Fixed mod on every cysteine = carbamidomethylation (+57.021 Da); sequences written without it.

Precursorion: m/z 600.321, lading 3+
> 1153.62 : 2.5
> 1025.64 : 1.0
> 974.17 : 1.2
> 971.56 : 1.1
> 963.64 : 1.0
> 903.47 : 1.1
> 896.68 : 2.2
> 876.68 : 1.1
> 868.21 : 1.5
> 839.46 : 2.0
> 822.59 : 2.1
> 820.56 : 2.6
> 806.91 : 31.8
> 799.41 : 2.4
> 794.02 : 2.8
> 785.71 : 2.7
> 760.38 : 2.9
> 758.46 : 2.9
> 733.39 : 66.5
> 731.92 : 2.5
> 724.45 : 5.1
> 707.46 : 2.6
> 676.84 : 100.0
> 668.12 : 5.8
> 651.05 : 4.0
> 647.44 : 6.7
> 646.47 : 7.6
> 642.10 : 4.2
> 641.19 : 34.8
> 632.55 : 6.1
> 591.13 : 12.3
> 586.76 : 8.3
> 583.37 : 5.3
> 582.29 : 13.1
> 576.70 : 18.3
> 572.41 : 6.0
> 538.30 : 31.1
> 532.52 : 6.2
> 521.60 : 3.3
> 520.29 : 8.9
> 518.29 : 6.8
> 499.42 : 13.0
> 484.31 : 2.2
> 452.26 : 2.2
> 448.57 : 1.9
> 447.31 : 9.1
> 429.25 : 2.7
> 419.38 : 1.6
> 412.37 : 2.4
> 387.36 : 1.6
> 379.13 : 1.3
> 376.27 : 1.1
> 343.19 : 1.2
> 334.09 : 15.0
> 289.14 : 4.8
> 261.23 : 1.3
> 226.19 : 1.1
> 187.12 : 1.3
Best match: DAFLAELK(+8)EQFSQVR(+10) - 0.99
PTMs: a heavy SILAC label on K8 and a heavy SILAC label on R15
Elemental formula: C68[13C]12H125N15[15N]6O25
Calculated monoisotopic mass: 1797.9380 Da
Bonds covered: 12 of 14
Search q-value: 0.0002
Measured neutral mass: 1797.941 Da
Matched peaks:
412.37: y3
499.42: y4
646.47: y5
452.26: y7++
520.29: y8++
641.19: y10++
676.84: y11++
733.39: y12++
806.91: y13++
538.30: y13+++
187.12: b2
334.09: b3
447.31: b4
518.29: b5
647.44: b6
760.38: b7
896.68: b8
1025.64: b9
1153.62: b10
651.05: b11++
758.46: b13++
632.55: y10-H2O++
668.12: y11-H2O++
724.45: y12-H2O++
429.25: b4-H2O

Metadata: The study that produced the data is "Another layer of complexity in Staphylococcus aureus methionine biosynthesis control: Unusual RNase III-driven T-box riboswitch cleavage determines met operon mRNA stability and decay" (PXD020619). Source organism: Staphylococcus aureus subsp. aureus str. Newman. Sample details: strain: Newman; material: cells; medium: chemically defined medium without methionine; treatment: methionine addition after methionine deprivation; dose: 10 mM methionine. The protease used was trypsin. Fragment masses are of low resolution, good to about 0.5 m/z.